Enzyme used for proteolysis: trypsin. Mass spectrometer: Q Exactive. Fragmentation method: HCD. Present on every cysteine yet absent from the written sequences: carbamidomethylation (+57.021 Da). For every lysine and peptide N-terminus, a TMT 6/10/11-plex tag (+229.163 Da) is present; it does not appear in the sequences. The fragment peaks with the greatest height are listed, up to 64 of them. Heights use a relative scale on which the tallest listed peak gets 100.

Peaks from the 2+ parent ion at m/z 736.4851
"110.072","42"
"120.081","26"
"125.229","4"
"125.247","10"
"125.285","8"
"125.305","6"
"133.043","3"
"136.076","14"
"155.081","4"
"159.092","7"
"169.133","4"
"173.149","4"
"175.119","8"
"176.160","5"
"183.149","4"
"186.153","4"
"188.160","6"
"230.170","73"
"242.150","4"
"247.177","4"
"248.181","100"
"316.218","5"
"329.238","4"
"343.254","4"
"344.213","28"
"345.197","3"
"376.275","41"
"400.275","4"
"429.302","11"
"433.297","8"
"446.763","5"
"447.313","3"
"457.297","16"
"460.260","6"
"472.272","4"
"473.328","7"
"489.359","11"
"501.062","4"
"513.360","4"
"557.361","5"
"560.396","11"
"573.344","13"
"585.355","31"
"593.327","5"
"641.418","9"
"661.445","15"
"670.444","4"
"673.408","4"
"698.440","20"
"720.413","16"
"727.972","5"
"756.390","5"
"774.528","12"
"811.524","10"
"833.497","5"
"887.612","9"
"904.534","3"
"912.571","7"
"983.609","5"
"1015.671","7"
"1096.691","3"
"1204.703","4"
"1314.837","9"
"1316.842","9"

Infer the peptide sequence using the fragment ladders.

Precursor record: m/z 736.4851 | charge 2+ | neutral mass 1470.956 Da.

The y series goes from the C-terminus, and its starting value is water plus a proton (19.018):
y1 376.275: +357.257 = K(+229.16)
y2 489.359: +113.084 = L/I
y3 560.396: +71.037 = A
y4 661.445: +101.049 = T
y5 774.528: +113.083 = L/I
y6 887.612: +113.084 = L/I
y7 1015.671: +128.059 = Q
From the last y ion to the intact peptide (MH+): 456.29 = a gap that could be A + R, or L/I + N, or Q + V, after taking off the terminal +229.16

b-ion series, N-terminus onward, starting at 1.007 (a proton):
b1 344.213: +343.206 = N with the terminal +229.16
b2 457.297: +113.084 = L/I
b3 585.355: +128.058 = Q
b4 698.440: +113.085 = L/I
b5 811.524: +113.084 = L/I
b6 912.571: +101.047 = T
b7 983.609: +71.038 = A
b8 1096.691: +113.082 = L/I
Last b ion to MH+ minus water: 357.26 = K(+229.16)

Peptide matched to the spectrum: NIQLLTALK, computed mass 1470.954 Da. The mass differences alone cannot distinguish L from I.

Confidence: 99%
Ions assigned:
  376.275 y1 +K
  489.359 y2 +L
  560.396 y3 +A
  661.445 y4 +T
  774.528 y5 +L
  887.612 y6 +L
  1015.671 y7 +Q
  344.213 b1 +N
  457.297 b2 +I
  585.355 b3 +Q
  698.440 b4 +L
  811.524 b5 +L
  912.571 b6 +T
  983.609 b7 +A
  1096.691 b8 +L
  316.218 a1
  429.302 a2
  557.361 a3
  670.444 a4
  727.972 p-NH3^2
  230.170 tag ion